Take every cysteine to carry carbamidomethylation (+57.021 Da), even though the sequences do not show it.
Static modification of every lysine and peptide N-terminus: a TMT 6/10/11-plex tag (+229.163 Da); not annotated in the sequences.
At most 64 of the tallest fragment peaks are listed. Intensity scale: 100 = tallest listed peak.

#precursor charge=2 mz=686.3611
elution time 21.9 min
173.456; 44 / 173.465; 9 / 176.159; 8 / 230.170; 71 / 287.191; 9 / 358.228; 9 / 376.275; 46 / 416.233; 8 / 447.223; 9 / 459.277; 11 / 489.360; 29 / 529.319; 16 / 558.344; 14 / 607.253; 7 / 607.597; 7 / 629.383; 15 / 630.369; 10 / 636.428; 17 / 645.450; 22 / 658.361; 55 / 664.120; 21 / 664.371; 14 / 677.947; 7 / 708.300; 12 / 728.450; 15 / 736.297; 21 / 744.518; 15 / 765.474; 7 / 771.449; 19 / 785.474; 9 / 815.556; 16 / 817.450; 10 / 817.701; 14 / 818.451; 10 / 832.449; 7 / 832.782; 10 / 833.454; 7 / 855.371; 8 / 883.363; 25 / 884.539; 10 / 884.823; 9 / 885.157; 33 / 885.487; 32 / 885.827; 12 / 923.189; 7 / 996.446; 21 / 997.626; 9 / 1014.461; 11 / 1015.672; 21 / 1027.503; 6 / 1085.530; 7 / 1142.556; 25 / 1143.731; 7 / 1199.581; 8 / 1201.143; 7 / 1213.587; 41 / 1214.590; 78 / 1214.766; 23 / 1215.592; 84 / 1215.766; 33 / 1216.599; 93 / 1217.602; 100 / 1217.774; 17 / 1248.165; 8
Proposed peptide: GCCEFLK
Certainty: good, 90%
Runners-up: -
Monoisotopic mass: 1370.7092 Da
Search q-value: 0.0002
Protein's organism: Homo sapiens
Stretches of unproven order: none
Peak assignments: 230.170 [whole tag], 287.191 [b1], 376.275 [y1], 447.223 [b2], 489.360 [y2], 607.253 [b3], 636.428 [y3], 708.300 [a4], 736.297 [b4], 765.474 [y4], 855.371 [a5], 883.363 [b5], 996.446 [b6], 1085.530 [y6]

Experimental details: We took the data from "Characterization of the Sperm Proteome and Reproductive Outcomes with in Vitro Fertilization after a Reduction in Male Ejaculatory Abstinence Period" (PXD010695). Organism: Homo sapiens. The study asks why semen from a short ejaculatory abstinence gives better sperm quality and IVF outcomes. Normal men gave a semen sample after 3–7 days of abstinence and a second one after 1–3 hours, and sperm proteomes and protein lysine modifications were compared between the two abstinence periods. Conditions of this sample: material: sperm from semen; clinical group: normal. Cleaved with trypsin. Instrument and fragmentation method: Orbitrap Fusion, HCD.